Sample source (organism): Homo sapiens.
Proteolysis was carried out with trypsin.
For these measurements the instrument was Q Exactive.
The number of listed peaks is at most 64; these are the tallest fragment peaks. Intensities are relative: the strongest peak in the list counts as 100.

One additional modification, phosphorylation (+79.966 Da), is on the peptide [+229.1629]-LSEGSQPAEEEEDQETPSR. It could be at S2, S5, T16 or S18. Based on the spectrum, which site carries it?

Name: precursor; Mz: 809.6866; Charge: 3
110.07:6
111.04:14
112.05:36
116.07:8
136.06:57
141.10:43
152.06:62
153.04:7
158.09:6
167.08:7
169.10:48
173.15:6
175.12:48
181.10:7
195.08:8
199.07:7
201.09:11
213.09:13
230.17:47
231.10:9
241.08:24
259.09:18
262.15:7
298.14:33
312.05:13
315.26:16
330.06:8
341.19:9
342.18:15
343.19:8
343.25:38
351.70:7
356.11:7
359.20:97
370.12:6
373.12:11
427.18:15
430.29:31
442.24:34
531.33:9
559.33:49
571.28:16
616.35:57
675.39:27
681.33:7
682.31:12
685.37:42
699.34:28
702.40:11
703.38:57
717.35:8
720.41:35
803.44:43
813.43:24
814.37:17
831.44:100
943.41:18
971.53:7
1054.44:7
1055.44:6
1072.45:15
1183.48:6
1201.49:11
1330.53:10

The ions y2+ at 262.15 and y3+ at 359.20 fit T16 and not S18. A fit to b5+ at 703.38 and b6+ at 831.44 is obtained with T16 and not with S5. T16, not S2, is consistent with b4+ at 616.35, b5+ at 703.38 and b6+ at 831.44. Modified at T16: [+229.1629]-LSEGSQPAEEEEDQET[+79.9663]PSR.

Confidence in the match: very high, 99%
Annotation: b6+ 831.44, y3+ 359.20, b5+ 703.38, b4+ 616.35, b3+ 559.33, int. PA 169.10, y1+ 175.12, whole tag 230.17, int. PA-CO 141.10, a6+ 803.44, b5-H2O+ 685.37, b1+ 343.25, y4-H3PO4+ 442.24, int. PAE 298.14, b2+ 430.29, y6-H3PO4+ 699.34, a5+ 675.39, int. EE-H2O 241.08, b6-H2O+ 813.43, int. EE 259.09, y8-H3PO4+ 943.41, y7-H3PO4+ 814.37, a1+ 315.26, y5-H3PO4+ 571.28, y9-H3PO4+ 1072.45, y3-NH3+ 342.18, int. PAEE 427.18, int. AE 201.09, y10-H3PO4+ 1201.49, y11-H3PO4+ 1330.53, a3+ 531.33, int. EE-CO 231.10, y3-H2O+ 341.19, y2+ 262.15, y1-NH3+ 158.09